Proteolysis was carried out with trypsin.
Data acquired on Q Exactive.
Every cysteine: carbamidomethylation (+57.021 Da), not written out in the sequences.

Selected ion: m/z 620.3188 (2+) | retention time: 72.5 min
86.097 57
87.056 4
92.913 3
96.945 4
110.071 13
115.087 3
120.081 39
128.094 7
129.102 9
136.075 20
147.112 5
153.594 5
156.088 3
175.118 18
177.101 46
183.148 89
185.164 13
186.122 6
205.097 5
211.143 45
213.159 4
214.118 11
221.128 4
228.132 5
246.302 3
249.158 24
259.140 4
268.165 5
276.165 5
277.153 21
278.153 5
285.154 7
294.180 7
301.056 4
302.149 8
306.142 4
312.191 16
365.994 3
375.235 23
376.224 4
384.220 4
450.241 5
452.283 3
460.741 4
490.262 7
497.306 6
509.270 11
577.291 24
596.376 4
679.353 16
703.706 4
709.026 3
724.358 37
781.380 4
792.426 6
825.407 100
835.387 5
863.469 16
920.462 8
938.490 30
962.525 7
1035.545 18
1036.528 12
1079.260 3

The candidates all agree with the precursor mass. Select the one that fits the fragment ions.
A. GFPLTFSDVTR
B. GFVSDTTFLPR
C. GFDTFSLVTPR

GFPLTFSDVTR, option A. b and y ions matched in the spectrum: 11 for A, 3 for B and 3 for C.

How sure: 0.99
Peak labels: 86.097: L/I immonium; 120.081: F immonium; 175.118: y1; 177.101: a2; 183.148: internal PL-CO; 205.097: b2; 211.143: internal PL; 259.140: y2-NH3; 276.165: y2; 294.180: internal PLT-H2O; 302.149: b3; 312.191: internal PLT; 375.235: y3; 460.741: y8-H2O²⁺; 490.262: y4; 509.270: y9-H2O²⁺; 577.291: y5; 724.358: y6; 825.407: y7; 938.490: y8; 1035.545: y9